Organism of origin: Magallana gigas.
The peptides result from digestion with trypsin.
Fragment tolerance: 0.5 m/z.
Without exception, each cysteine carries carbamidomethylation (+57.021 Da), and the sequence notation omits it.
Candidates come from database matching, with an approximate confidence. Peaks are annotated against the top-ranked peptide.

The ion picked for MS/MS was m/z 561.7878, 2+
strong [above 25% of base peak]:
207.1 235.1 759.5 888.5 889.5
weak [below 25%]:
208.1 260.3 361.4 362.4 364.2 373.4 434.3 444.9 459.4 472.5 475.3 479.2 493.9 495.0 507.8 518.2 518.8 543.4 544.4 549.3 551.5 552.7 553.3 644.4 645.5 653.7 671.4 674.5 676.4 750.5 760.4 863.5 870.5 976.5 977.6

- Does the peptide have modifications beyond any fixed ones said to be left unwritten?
  No, there is none to report.

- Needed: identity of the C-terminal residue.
  Lysine, written K.

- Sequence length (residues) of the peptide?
  It has 10 residues.

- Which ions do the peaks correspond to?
  260.3 y2 | 373.4 y3 | 472.5 y4 | 644.4 y6 | 759.5 y7 | 888.5 y8 | 444.9 y8²⁺ | 235.1 b2 | 364.2 b3 | 479.2 b4 | 750.5 b7 | 863.5 b8 | 976.5 b9 | 870.5 y8-H2O | 518.2 b5-H2O | 207.1 a2 | 552.7 parent-H2O²⁺ | 645.5 y6+i | 760.4 y7+i | 889.5 y8+i | 977.6 b9+i

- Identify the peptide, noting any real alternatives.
  SFEDGDVIIK
Confidence: firm

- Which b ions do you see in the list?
  b2, b3, b4, b7, b8 and b9.

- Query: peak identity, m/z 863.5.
  At m/z 863.5: b8, corresponding to the first 8 residues (SFEDGDVI), charge 1+.